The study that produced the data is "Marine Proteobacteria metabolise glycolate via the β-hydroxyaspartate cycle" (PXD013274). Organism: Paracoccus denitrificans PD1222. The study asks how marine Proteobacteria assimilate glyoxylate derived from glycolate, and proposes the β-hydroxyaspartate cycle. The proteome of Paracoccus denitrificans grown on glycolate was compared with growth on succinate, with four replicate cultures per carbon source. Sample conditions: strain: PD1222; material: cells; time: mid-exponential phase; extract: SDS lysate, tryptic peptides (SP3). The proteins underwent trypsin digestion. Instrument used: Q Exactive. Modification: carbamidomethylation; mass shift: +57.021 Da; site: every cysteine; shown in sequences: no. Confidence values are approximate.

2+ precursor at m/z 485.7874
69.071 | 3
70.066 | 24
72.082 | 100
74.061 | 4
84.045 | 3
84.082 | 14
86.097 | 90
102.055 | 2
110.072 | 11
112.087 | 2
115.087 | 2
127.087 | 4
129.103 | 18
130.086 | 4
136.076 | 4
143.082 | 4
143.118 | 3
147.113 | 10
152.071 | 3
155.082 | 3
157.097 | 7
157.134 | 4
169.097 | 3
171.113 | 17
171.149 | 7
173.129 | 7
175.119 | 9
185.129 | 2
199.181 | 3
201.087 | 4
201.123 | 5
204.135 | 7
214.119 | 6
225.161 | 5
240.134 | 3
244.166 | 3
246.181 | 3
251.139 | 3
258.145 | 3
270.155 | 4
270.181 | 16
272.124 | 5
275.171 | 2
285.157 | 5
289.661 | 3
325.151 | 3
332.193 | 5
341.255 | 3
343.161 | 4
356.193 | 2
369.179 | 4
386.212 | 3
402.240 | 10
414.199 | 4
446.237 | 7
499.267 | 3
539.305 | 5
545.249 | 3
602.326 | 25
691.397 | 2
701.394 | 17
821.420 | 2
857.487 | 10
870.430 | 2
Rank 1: IGVVGVNGAGK - very strong
Mods: none; Chemical formula: C42H75N13O13; Precursor error: -0.5 ppm; Bonds covered: 9 of 10; Source protein: Energy-dependent translational throttle protein EttA (ettA, A1B3K6); Taxon: Paracoccus denitrificans; Order taken from the database: G5-V6
What each peak is:
69.071 | 3 "?"
70.066 | 24 "?"
72.082 | 100 "imm(V)"
74.061 | 4 "?"
84.045 | 3 "?"
84.082 | 14 "imm(K-NH3)"
86.097 | 90 "imm(L/I)"
102.055 | 2 "?"
110.072 | 11 "?"
112.087 | 2 "?"
115.087 | 2 "?"
127.087 | 4 "?"
129.103 | 18 "y1-H2O"
130.086 | 4 "y1-NH3"
136.076 | 4 "?"
143.082 | 4 "?"
143.118 | 3 "a2"
147.113 | 10 "y1"
152.071 | 3 "?"
155.082 | 3 "?"
157.097 | 7 "internal GV"
157.134 | 4 "?"
169.097 | 3 "?"
171.113 | 17 "b2"
171.149 | 7 "?"
173.129 | 7 "?"
175.119 | 9 "?"
185.129 | 2 "?"
199.181 | 3 "?"
201.087 | 4 "?"
201.123 | 5 "?"
204.135 | 7 "y2"
214.119 | 6 "internal VN"
225.161 | 5 "?"
240.134 | 3 "?"
244.166 | 3 "?"
246.181 | 3 "?"
251.139 | 3 "?"
258.145 | 3 "y3-NH3"
270.155 | 4 "?"
270.181 | 16 "b3"
272.124 | 5 "?"
275.171 | 2 "y3"
285.157 | 5 "?"
289.661 | 3 "?"
325.151 | 3 "?"
332.193 | 5 "y4"
341.255 | 3 "?"
343.161 | 4 "?"
356.193 | 2 "?"
369.179 | 4 "?"
386.212 | 3 "?"
402.240 | 10 "?"
414.199 | 4 "?"
446.237 | 7 "y5"
499.267 | 3 "?"
539.305 | 5 "?"
545.249 | 3 "?"
602.326 | 25 "y7"
691.397 | 2 "?"
701.394 | 17 "y8"
821.420 | 2 "?"
857.487 | 10 "y10"
870.430 | 2 "?"